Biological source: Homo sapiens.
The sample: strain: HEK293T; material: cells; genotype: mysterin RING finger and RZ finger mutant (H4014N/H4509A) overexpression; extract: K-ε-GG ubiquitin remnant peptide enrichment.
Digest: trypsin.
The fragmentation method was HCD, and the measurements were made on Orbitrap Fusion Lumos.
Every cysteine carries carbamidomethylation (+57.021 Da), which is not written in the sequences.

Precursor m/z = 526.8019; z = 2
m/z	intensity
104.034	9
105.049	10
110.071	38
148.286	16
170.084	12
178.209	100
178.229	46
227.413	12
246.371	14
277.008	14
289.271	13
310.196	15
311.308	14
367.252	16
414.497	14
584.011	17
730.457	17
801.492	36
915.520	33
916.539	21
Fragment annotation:
- y5, 730.457
- y6, 801.492
- y7, 915.520
- imm H, 110.071
ID: HNALLSK(+114.04)R (0.90)
Intensity explained: 27%; Cleavages seen: 3 of 7; Protein: Transmembrane protein 192 (TMEM192, Q8IY95); Position in protein: 248-255; Species: Homo sapiens; Observed mass: 1051.589 Da; Residues whose order the peaks leave open: L4-R8